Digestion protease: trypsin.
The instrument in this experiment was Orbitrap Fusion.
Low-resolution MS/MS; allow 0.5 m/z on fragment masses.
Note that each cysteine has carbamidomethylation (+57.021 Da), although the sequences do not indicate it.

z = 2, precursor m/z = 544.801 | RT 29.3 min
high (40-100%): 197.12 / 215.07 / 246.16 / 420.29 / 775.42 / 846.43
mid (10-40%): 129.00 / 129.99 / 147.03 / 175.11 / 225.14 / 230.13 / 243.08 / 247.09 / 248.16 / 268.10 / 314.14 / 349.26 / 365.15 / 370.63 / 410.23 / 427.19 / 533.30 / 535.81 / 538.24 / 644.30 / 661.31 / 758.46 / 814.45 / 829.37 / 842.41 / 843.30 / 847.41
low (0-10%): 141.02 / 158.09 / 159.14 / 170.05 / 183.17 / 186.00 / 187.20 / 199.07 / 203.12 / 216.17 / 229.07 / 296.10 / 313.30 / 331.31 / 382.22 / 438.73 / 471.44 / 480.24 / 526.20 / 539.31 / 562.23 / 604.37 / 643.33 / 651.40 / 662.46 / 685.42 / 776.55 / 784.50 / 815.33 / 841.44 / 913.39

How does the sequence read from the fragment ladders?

The precursor at m/z 544.801, charge 2+, has a neutral mass of 1087.587 Da.

Take water plus a proton (19.018) as the start and read the y series from the C-terminus:
y1 147.03: +128.01 = K/Q
y2 248.16: +101.13 = T
y3 349.26: +101.10 = T
y4 420.29: +71.03 = A
y5 533.30: +113.01 = L/I
y6 661.31: +128.01 = K/Q
y7 775.42: +114.11 = N
y8 846.43: +71.01 = A
MH+ minus the last y ion: 242.16 = a gap (could be E + L/I, or K/Q + N, in either order)

b ladder (N-terminus first), start = proton (1.007):
b2 243.08: +242.07 = a gap (could be E + L/I, or K/Q + N, in either order)
b3 314.14: +71.06 = A
b? 841.44: +527.30 = unidentified residues
Last b -> MH+ - H2O (whole peptide): 229.14 = a gap (could be D + N, or K/Q + T, in either order)

These singly charged ions give only part of the sequence: [242.07]AN(K/Q)LATT(K/Q). Mass does not tell L from I, so L stands for either.

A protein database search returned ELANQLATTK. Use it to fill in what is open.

The gap of 242.07 is EL, calculated 242.127.
Calculated mass 1087.587 Da; observed 1087.587 Da.

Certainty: high, 99%
Peaks accounted for: y1-H2O (129.00), y1 (147.03), a2 (215.07), b2-H2O (225.14), y2-H2O (230.13), b2 (243.08), y2 (248.16), b3-H2O (296.10), b3 (314.14), y3 (349.26), b4-H2O (410.23), y4 (420.29), y9(2+) (480.24), y5 (533.30), precursor-H2O(2+) (535.81), b5-H2O (538.24), y6-H2O (643.33), y6-NH3 (644.30), b6-H2O (651.40), y6 (661.31), y6+i (662.46), y7 (775.42), y7+i (776.55), y8-NH3 (829.37), b8 (841.44), y8 (846.43), y8+i (847.41)